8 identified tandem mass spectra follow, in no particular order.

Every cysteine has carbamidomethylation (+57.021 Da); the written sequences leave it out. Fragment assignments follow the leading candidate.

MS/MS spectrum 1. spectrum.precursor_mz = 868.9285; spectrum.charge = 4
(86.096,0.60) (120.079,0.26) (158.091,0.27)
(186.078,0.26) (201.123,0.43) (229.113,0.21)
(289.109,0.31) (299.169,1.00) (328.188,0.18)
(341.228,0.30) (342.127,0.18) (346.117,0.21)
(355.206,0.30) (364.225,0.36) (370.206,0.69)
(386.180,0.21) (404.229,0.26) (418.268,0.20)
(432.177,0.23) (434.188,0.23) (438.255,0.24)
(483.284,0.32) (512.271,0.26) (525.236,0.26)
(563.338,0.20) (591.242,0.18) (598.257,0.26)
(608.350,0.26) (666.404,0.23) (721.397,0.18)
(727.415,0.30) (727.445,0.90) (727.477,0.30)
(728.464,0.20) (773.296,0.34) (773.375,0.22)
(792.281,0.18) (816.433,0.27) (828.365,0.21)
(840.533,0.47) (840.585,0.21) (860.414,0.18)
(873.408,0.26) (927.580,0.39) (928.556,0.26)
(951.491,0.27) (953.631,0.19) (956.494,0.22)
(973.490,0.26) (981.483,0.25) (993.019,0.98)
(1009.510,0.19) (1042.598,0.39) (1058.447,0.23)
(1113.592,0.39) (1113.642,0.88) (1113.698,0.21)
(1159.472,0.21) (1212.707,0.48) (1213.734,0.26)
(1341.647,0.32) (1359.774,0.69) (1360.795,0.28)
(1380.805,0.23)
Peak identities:
y3+ +TQR	404.229
y6+ +PLL	727.445
y6++	364.225
y7+ +L	840.533
y8+ +S	927.580
y9+ +D	1042.598
y10+ +A	1113.642
y11+ +V	1212.707
y12+ +F	1359.774
y17++	993.019
b3+ +NAL	299.169
b4+ +A	370.206
b5+ +I	483.284
b7-NH3+	608.350
b8-H2O+	721.397
a2+	158.091
internal-SI	201.123
imm. L/I	86.096
imm. F	120.079
ID: NALAIAANCCQSITPDEFHFVADSLPLLTQR
Posterior probability: 90%
Modifications: only the fixed ones; Theoretical neutral mass: 3471.6915 Da; Cleavages seen: 12 of 30; Species: Homo sapiens; Stretches of unproven order: N1-L3, A6-T14, P15-H19, P26-L28, T29-R31

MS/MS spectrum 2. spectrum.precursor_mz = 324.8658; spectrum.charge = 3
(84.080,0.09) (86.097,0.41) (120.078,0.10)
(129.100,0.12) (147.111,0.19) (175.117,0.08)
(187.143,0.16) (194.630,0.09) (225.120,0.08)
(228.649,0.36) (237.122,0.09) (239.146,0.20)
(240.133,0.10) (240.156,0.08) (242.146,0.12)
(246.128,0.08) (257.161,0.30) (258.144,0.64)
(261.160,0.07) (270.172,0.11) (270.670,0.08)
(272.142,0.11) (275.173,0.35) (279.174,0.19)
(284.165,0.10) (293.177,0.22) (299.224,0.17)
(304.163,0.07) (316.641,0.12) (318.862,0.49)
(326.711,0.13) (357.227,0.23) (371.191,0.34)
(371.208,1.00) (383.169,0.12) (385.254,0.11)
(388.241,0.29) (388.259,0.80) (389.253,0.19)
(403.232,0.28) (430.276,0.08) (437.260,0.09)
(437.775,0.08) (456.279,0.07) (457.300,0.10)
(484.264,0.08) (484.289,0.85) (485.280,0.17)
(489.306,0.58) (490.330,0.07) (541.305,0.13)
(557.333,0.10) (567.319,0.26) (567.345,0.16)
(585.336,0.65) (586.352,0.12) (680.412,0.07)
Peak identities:
y1+ +K	147.111
y2+ +Q	275.173
y3+ +I	388.259
y3++	194.630
y4+ +T	489.306
y7++ +RDL	437.260
b3+ +VRD	371.208
b4+ +L	484.289
b5+ +T	585.336
b5++	293.177
y2-H2O+	257.161
y2-NH3+	258.144
b2-NH3+	239.146
b2-NH3++	120.078
b5-H2O+	567.319
b5-H2O++	284.165
b6-H2O+	680.412
precursor-H2O+++	318.862
imm. K-NH3	84.080
imm. L/I	86.097
ID: VRDLTIQK
Posterior probability: 99%
Modifications: none; Theoretical neutral mass: 971.5764 Da; Cleavages seen: 6 of 7; Species: Homo sapiens; Stretches of unproven order: R2-D3

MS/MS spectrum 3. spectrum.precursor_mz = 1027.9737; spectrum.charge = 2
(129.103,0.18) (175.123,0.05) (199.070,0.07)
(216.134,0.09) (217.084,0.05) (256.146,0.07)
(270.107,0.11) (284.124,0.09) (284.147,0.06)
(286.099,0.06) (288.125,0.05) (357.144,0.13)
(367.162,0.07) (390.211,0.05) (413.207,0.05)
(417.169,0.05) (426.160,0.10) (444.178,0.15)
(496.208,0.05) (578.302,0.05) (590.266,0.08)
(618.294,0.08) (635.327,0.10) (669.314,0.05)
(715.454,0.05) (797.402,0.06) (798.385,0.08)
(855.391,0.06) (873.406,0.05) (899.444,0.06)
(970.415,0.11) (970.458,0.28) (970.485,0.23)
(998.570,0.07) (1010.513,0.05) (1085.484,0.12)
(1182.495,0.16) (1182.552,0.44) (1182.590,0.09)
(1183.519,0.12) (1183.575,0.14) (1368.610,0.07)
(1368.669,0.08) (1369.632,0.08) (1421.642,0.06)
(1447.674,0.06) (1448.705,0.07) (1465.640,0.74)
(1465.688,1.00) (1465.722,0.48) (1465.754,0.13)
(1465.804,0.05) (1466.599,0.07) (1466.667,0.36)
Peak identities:
y8+	798.385
y12+	1182.552
y13+ +W	1368.610
y14+ +P	1465.688
y15++ +K	797.402
b8+	873.406
b9+ +P	970.458
b10+ +D	1085.484
y7-NH3+	618.294
y14-H2O+	1447.674
b3-H2O+	270.107
b4-H2O+	357.144
b5-H2O+	444.178
b7-H2O+	669.314
b8-H2O+	855.391
internal-PDA	284.124
ID: ASESSKPWPDATYGTGSASR
Posterior probability: 90%
Modifications: none; Theoretical neutral mass: 2053.9341 Da; Cleavages seen: 7 of 19; Species: Homo sapiens; Stretches of unproven order: A1-S5, A11-T12, Y13-R20

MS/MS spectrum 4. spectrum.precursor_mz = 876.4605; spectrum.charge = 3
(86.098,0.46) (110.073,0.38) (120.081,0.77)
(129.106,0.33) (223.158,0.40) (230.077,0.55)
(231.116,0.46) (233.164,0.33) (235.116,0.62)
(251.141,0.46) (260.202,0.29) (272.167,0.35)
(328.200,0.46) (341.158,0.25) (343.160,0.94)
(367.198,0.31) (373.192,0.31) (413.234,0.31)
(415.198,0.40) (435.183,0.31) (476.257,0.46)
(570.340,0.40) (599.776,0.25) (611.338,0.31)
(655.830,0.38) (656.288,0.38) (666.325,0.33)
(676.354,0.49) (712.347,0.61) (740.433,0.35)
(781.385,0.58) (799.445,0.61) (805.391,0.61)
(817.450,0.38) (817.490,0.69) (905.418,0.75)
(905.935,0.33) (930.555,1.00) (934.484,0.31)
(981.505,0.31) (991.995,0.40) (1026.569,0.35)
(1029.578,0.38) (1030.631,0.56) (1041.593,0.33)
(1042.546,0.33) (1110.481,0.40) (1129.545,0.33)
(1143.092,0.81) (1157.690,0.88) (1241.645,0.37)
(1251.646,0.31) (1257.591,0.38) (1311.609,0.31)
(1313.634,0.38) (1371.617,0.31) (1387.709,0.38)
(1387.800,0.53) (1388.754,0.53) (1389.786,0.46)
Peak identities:
y2+ +LK	260.202
y8+	930.555
y10+ +QV	1157.690
b4+	413.234
b7+ +LDV	740.433
b12+	1257.591
b13+ +N	1371.617
y7-H2O+	799.445
y10-H2O++	570.340
y19-H2O++	1042.546
b10-H2O+	981.505
imm. L/I	86.098
ID: LLGELDVGDSEENVQVLDLLSELK
Posterior probability: 90%
Modifications: none; Theoretical neutral mass: 2626.3589 Da; Cleavages seen: 7 of 23; Species: Homo sapiens; Stretches of unproven order: L1-E4, L5-V7, G8-E12, Q15-V16, L17-E22, L23-K24

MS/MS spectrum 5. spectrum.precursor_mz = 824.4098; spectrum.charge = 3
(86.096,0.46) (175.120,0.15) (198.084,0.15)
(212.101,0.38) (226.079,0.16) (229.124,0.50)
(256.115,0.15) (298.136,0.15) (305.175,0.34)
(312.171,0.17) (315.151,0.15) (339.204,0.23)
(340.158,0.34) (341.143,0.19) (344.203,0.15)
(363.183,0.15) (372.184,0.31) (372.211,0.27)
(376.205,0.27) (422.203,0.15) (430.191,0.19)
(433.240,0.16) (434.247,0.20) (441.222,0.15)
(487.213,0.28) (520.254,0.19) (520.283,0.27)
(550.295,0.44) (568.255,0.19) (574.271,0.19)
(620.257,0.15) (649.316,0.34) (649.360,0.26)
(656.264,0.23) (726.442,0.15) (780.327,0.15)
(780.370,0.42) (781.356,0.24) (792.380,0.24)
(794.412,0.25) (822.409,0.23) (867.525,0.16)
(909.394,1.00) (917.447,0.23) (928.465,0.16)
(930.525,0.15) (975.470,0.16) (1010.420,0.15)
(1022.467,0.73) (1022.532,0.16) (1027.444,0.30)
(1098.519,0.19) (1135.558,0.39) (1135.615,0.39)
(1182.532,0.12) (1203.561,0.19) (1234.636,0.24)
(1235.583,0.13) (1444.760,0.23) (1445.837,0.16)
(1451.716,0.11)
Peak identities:
y5+	433.240
y7+ +ES	649.316
y8+ +M	780.370
y9+ +E	909.394
y10+ +L	1022.467
y11+ +I	1135.558
y12+ +V	1234.636
y14+ +PL	1444.760
b4+	487.213
b9+	1027.444
b9-NH3+	1010.420
a3+	344.203
internal-QPL	339.204
internal-PNQ	340.158
internal-IDSN	430.191
internal-PNQPL	550.295
internal-PNQPLV	649.360
imm. L/I	86.096
ID: (pyro)-QFIDSNPNQPLVILEMESGASAK
Posterior probability: 90%
Modifications: cyclisation to pyroglutamate on the N-terminus; Theoretical neutral mass: 2470.2050 Da; Cleavages seen: 9 of 22; Species: Homo sapiens; Stretches of unproven order: Q1-D4, S5-Q9, P10-L11, E17-S18, G19-K23

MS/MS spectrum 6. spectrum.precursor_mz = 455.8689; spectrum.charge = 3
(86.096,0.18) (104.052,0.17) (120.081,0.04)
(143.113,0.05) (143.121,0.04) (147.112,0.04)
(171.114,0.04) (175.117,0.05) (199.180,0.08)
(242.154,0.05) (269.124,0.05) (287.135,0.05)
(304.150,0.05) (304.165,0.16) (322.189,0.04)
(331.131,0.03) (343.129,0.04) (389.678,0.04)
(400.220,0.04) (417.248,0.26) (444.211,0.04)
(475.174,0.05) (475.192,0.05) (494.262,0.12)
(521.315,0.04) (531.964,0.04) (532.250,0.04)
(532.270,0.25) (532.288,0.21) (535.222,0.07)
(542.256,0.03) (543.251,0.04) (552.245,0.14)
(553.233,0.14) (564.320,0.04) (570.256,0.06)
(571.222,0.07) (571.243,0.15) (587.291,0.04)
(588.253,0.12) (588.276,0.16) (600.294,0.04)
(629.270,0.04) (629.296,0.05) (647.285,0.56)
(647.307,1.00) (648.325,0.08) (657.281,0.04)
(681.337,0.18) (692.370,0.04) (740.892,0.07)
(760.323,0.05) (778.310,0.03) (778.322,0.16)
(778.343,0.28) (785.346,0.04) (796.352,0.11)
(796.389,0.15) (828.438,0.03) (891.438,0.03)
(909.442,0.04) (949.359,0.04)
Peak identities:
y1+ +R	175.117
y2+ +E	304.165
y3+ +I	417.248
y4+ +D	532.270
y5+ +D	647.307
y6+ +M	778.343
y6++	389.678
y7+ +L	891.438
b5+	475.174
b6+ +L	588.253
b9+ +MDD	949.359
y2-NH3+	287.135
y3-NH3+	400.220
y5-H2O+	629.296
y6-H2O+	760.323
y9-NH3++	552.245
b4-H2O+	343.129
b6-H2O+	570.256
b6-NH3+	571.243
internal-TDNL	444.211
imm. L/I	86.096
imm. M	104.052
ID: GSTDNLMDDIER
Posterior probability: 99%
Modifications: none; Theoretical neutral mass: 1364.5878 Da; Cleavages seen: 7 of 11; Species: Homo sapiens; Stretches of unproven order: G1-N5

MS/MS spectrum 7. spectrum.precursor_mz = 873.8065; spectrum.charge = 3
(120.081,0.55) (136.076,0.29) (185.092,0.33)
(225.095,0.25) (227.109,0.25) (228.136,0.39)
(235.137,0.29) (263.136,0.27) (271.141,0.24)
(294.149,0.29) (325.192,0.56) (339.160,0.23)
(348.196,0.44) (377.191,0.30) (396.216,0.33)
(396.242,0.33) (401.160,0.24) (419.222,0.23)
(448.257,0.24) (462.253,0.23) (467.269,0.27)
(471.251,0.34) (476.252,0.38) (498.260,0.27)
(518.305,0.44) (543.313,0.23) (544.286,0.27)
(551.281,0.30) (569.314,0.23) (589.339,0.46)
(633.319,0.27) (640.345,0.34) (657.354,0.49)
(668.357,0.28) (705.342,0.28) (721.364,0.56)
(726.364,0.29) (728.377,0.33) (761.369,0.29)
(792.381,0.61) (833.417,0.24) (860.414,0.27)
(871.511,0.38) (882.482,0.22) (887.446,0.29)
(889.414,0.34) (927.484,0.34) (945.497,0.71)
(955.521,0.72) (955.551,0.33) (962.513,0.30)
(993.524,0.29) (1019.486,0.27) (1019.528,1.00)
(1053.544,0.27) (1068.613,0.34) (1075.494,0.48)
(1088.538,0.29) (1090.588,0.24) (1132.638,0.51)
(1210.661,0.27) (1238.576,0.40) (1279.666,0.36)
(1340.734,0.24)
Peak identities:
y2+ +M(ox)K	294.149
y6+	721.364
y7+ +A	792.381
y9+ +GL	962.513
y10+ +G	1019.528
y12+ +FI	1279.666
y12++	640.345
b3+ +LAY	348.196
b5+ +VA	518.305
b6+ +A	589.339
b8+ +GD	761.369
b10+ +LA	945.497
b14+	1340.734
y11-CH4SO+	1068.613
b10-H2O+	927.484
internal-IGG	228.136
internal-AAQ	271.141
internal-PIN	325.192
imm. F	120.081
imm. Y	136.076
ID: LAYVAAGDLAPINAFIGGLAAQEVM(ox)K
Posterior probability: 90%
Modifications: oxidation on M25; Theoretical neutral mass: 2618.3778 Da; Cleavages seen: 11 of 25; Species: Homo sapiens; Stretches of unproven order: L1-Y3, V4-A5, G7-D8, L9-A10, P11-A14, F15-I16, G18-L19, A21-V24, M25-K26

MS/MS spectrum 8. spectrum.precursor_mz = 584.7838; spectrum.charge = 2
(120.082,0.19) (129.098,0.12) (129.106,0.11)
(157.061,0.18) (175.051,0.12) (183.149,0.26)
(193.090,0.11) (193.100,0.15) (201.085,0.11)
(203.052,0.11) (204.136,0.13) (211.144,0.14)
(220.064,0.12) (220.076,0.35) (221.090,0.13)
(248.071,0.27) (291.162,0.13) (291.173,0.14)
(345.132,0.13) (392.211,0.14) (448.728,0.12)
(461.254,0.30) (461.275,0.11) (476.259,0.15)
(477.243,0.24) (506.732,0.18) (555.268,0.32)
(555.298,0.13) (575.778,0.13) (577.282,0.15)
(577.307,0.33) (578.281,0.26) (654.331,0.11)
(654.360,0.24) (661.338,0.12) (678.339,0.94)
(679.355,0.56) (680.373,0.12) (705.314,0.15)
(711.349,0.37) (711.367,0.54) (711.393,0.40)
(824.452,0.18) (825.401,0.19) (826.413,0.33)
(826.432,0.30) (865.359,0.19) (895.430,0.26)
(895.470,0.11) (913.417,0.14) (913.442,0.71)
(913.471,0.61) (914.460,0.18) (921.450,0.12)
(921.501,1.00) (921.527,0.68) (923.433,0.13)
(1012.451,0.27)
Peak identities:
y2+ +GK	204.136
y3+ +S	291.162
y4+ +T	392.211
y5+ +Y	555.268
y7+ +GV	711.367
y8+ +I	824.452
y9+ +P	921.501
y9++	461.254
b2+ +CS	248.071
a2+	220.076
precursor-H2O++	575.778
ID: CSPIGVYTSGK
Posterior probability: 99%
Modifications: only the fixed ones; Theoretical neutral mass: 1167.5594 Da; Cleavages seen: 7 of 10; Species: Homo sapiens; Stretches of unproven order: C1-S2, G5-V6, G10-K11

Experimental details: The sample was obtained from Homo sapiens. Tryptic peptides from 4 µg cell lysate, injected onto 2 m monolithic silica C18 capillary column (100 µm i.d.), 8 h gradient at 500 nL/min, TripleTOF 5600. Peptides were produced with trypsin as the protease. The mass spectrometer used for acquisition was TripleTOF 5600.